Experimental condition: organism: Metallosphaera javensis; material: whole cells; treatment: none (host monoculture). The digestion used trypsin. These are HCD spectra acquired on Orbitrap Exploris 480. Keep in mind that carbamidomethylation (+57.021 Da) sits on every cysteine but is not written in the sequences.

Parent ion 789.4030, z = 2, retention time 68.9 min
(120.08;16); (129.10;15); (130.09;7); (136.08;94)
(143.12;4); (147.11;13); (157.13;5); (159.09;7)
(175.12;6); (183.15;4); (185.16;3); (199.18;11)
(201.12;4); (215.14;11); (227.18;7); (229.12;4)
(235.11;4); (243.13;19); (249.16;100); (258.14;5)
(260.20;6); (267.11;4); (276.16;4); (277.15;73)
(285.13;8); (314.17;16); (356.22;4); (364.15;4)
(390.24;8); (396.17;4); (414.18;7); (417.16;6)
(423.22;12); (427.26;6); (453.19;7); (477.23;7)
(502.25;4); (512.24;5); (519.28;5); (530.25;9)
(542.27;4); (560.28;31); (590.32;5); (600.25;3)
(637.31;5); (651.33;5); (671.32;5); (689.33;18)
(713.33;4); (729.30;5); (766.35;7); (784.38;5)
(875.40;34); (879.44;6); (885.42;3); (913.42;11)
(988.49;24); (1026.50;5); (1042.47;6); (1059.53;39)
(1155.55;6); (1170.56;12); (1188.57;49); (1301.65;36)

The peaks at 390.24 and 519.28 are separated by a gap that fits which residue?
gap=129.04; residue=glutamate (E); residue mass=129.04

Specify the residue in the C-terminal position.
K, lysine.

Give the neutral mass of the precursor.
Using (m/z − 1.00728) × 2, the mass is 1576.791 Da.

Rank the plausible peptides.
{"YLIEALWEHFEK": "99%"}

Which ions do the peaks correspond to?
120.08 immonium F
129.10 y1-H2O
130.09 y1-NH3
136.08 immonium Y
147.11 y1
159.09 immonium W
199.18 int LI-CO
215.14 int IE-CO
227.18 int LI
243.13 int IE
249.16 a2
258.14 y2-H2O
267.11 int EH
276.16 y2
277.15 b2
285.13 int HF
314.17 int IEA
356.22 int LIE
390.24 b3
396.17 int EHF-H2O
414.18 int EHF
423.22 y3
427.26 int LIEA
453.19 int WEH
519.28 b4
542.27 y4-H2O
560.28 y4
590.32 b5
600.25 int WEHF
651.33 y10++
671.32 y5-H2O
689.33 y5
875.40 y6
988.49 y7
1059.53 y8
1170.56 y9-H2O
1188.57 y9
1301.65 y10

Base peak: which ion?
The signal at m/z 249.16 corresponds to a2, namely the first 2 residues (YL), charge 1+, minus CO.

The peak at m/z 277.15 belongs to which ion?
For m/z 277.15, the assignment is b2: the first 2 residues (YL), charge 1+.

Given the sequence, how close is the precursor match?
m/z calculated: 789.4036. Resulting error: -0.7 ppm.

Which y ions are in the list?
y1, y2, y3, y4, y5, y6, y7, y8, y9 and y10.